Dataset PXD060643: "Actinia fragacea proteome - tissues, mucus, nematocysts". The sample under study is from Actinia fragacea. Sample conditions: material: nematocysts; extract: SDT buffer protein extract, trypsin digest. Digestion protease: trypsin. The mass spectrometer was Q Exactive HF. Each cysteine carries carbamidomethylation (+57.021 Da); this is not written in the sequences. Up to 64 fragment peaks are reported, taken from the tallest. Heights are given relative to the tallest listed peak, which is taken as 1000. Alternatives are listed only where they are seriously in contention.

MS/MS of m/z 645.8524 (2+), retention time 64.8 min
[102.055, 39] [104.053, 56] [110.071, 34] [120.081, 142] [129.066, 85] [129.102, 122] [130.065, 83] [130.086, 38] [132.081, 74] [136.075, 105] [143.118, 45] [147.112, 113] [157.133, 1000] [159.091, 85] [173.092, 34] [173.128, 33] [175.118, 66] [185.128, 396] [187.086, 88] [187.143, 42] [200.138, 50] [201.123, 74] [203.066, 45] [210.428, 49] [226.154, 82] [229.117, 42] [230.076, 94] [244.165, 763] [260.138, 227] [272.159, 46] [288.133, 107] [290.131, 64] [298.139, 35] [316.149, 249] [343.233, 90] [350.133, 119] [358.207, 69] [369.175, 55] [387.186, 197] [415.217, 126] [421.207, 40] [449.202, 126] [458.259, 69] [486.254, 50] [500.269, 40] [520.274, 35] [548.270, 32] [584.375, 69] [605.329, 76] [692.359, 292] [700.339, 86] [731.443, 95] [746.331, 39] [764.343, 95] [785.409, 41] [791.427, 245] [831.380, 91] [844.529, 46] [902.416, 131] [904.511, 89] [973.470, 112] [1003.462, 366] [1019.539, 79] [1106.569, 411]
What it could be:
  AISDLVSFDVPK [99%]
PTMs: none | Bond coverage: 10 of 11 | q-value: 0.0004 | Protein match: Uncharacterized protein LOC116294611 (LOC116294611, A0A6P8HSD9) | Location: 924-935 | Order not shown by the fragments: A1-I2
Assignments:
[102.055, 39] [?] [104.053, 56] [?] [110.071, 34] [?] [120.081, 142] [immonium F] [129.066, 85] [?] [129.102, 122] [y1-18] [130.065, 83] [?] [130.086, 38] [y1-17] [132.081, 74] [?] [136.075, 105] [?] [143.118, 45] [?] [147.112, 113] [y1] [157.133, 1000] [a2] [159.091, 85] [?] [173.092, 34] [?] [173.128, 33] [int(IS-28)] [175.118, 66] [?] [185.128, 396] [b2] [187.086, 88] [?] [187.143, 42] [?] [200.138, 50] [?] [201.123, 74] [int(IS)] [203.066, 45] [int(SD)] [210.428, 49] [?] [226.154, 82] [y2-18] [229.117, 42] [int(DL)] [230.076, 94] [?] [244.165, 763] [y2] [260.138, 227] [?] [272.159, 46] [b3] [288.133, 107] [?] [290.131, 64] [?] [298.139, 35] [int(ISD-18)] [316.149, 249] [int(ISD)] [343.233, 90] [y3] [350.133, 119] [int(SFD)] [358.207, 69] [?] [369.175, 55] [b4-18] [387.186, 197] [b4] [415.217, 126] [int(SDLV)] [421.207, 40] [?] [449.202, 126] [int(VSFD)] [458.259, 69] [y4] [486.254, 50] [?] [500.269, 40] [b5] [520.274, 35] [?] [548.270, 32] [?] [584.375, 69] [?] [605.329, 76] [y5] [692.359, 292] [y6] [700.339, 86] [?] [731.443, 95] [?] [746.331, 39] [?] [764.343, 95] [?] [785.409, 41] [?] [791.427, 245] [y7] [831.380, 91] [?] [844.529, 46] [?] [902.416, 131] [?] [904.511, 89] [y8] [973.470, 112] [?] [1003.462, 366] [?] [1019.539, 79] [y9] [1106.569, 411] [y10]